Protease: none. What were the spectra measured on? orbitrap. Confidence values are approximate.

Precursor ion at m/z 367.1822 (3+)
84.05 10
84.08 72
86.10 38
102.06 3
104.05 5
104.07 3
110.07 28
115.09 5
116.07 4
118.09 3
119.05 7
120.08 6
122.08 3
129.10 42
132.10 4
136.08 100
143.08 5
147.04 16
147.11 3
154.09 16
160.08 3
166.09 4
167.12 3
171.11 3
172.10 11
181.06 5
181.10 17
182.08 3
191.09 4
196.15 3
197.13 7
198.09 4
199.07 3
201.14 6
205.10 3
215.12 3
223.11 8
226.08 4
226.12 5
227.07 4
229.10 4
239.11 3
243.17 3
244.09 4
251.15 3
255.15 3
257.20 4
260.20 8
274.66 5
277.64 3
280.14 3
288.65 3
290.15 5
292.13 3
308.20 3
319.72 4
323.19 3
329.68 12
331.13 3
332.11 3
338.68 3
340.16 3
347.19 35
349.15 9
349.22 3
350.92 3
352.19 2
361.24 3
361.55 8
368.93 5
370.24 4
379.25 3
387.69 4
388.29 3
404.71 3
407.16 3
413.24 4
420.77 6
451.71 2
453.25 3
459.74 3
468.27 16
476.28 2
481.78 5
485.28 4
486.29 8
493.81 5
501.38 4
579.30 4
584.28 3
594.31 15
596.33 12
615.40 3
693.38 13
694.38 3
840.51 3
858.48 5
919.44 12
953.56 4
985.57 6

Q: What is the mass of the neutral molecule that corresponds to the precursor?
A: 1098.525 Da, from (m/z − 1.00728) × 3.

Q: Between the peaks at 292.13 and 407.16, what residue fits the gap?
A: Delta = 115.03; match: aspartate (D) (residue mass 115.03).

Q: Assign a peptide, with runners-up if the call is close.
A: YQDPQGRHV
Chance of being right: 99%

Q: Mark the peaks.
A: {"immonium Q-NH3": 84.05, "immonium H": 110.07, "y1": 118.09, "immonium Y": 136.08, "y2": 255.15, "y5-NH3++": 290.15, "b2": 292.13, "y6-NH3++": 338.68, "y6++": 347.19, "y7++": 404.71, "b3": 407.16, "y8-H2O++": 459.74, "y4": 468.27, "y5-NH3": 579.30, "y5": 596.33, "y6": 693.38, "y8-NH3": 919.44}